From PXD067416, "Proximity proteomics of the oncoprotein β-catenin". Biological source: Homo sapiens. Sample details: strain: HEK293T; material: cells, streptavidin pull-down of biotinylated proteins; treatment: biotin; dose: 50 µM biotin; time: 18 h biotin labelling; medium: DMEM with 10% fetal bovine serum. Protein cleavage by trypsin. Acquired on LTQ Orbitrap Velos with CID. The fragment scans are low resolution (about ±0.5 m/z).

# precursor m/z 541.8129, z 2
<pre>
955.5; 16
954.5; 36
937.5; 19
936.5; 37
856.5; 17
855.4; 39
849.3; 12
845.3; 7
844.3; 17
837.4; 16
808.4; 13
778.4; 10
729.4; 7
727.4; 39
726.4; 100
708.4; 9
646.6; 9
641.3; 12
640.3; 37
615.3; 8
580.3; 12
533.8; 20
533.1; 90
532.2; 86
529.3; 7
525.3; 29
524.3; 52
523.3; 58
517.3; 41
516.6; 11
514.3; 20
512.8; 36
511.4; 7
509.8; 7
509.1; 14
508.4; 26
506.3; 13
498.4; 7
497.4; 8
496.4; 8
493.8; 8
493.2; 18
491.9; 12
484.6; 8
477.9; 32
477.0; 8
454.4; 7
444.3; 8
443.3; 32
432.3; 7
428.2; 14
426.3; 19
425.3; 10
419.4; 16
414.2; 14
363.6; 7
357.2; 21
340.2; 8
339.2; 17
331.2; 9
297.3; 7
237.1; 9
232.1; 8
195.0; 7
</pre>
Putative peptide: KVEPGEPAKK [near certain, 99%]
Modifications: none
Chemical formula: C48H83N13O15
Theoretical neutral mass: 1081.6132 Da
Mass error: -1.8 ppm
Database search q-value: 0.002
Taxon: Homo sapiens
Neutral mass: 1081.611 Da
Stretches of unproven order: P7-A8
Ion assignments:
y7	726.4
prec-H2O 2+	533.1
y7 isotope	727.4
y8	855.4
b9	936.5
b6	640.3
y9	954.5
y4	443.3
y9 2+	477.9
b3	357.2
a4 or y4-NH3	426.3
b5-H2O	493.2
b3-H2O	339.2
y8 isotope	856.5
y8-H2O	837.4
y9 isotope	955.5
y8 2+	428.2
b8	808.4
b6 isotope	641.3
y4-H2O	425.3
y7-H2O	708.4
y4 isotope	444.3
y7 2+	363.6
b4	454.4
b5	511.4